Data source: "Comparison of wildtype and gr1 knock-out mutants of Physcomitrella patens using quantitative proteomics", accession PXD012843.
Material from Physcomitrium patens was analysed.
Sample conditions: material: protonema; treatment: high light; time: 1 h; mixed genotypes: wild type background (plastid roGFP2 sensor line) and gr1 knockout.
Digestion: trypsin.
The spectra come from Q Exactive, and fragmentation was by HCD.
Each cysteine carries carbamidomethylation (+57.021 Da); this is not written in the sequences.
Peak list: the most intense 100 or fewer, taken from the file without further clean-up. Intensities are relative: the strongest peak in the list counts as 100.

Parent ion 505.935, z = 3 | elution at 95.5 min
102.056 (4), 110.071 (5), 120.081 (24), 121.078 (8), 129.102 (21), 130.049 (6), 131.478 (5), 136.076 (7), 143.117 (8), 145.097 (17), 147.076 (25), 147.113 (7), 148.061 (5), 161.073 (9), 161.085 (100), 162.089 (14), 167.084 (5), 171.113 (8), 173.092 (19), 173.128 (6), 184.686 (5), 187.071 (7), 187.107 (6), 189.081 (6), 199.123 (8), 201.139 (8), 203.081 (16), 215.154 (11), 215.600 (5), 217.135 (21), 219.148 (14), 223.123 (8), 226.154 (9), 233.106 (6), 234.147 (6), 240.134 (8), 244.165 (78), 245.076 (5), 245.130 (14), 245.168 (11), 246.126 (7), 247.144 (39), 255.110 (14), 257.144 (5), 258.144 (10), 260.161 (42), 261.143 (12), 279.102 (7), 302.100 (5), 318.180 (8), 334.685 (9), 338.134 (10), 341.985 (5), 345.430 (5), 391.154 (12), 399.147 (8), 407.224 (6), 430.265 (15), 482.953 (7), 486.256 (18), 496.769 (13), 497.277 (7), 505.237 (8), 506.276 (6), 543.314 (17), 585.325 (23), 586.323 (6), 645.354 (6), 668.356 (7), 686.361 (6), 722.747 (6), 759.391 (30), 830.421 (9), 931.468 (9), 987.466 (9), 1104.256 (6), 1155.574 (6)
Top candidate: KEDLVTADDVSVPK
ID confidence: 99%
Mods: none; Elemental formula: C65H110N16O25; Calculated monoisotopic mass: 1514.7828 Da; Matched intensity: 31%; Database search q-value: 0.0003; Protein: Calnexin (LOC112290630, A0A2K1JLV1); Protein positions: 505-518; Protein's organism: Physcomitrium patens; Neutral mass: 1514.783 Da; Residues whose order the peaks leave open: K1-E2, D3-L4, S11-V12
Peak annotations:
102.056: imm E
129.102: y1-H2O+
147.113: y1+
226.154: y2-H2O+
240.134: b2-H2O+
244.165: y2+
245.168: y2+ isotope
258.144: b2+
302.100: internal ADD
334.685: b6-H2O++
430.265: y4+
486.256: b4+
585.325: b5+
586.323: b5+ isotope
668.356: b6-H2O+
686.361: b6+
759.391: y7+
830.421: y8+
931.468: y9+
987.466: b9+
1155.574: b11-H2O+